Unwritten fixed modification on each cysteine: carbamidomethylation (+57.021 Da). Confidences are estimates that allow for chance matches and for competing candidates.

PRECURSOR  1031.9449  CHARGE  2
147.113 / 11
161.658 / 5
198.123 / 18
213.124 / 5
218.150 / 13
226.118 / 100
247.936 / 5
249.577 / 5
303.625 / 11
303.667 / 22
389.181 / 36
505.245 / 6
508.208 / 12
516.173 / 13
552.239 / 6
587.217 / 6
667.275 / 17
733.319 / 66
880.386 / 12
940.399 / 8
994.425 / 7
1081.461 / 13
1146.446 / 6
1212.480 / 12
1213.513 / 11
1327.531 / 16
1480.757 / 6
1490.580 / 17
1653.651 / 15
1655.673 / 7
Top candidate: IAPQYYDMSNFPQ[Deamidated]CEAK
Confidence: likely, 70%
Measured neutral mass: 2061.875 Da
Assignments: y1+ 147.113, y2+ 218.150, y6+ 733.319, y7+ 880.386, y8+ 994.425, y9+ 1081.461, y11+ 1327.531, y12+ 1490.580, y13+ 1653.651, int PQY 389.181, int PQ[Deamidated]CE 516.173, int PQ[Deamidated]CEA 587.217, int PQYYD 667.275

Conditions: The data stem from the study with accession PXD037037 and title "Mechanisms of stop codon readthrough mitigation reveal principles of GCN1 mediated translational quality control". Species in the dataset: Caenorhabditis elegans and Homo sapiens. Worm lysates were used for GFP-Trap or UV-crosslinked biotinylated-probe mRNA pull-down. Bound proteins were digested on-bead with the iST kit (trypsin) and measured label-free on a Q Exactive HF. Digestion of the proteins employed trypsin. MS/MS on Q Exactive HF, fragmentation by HCD.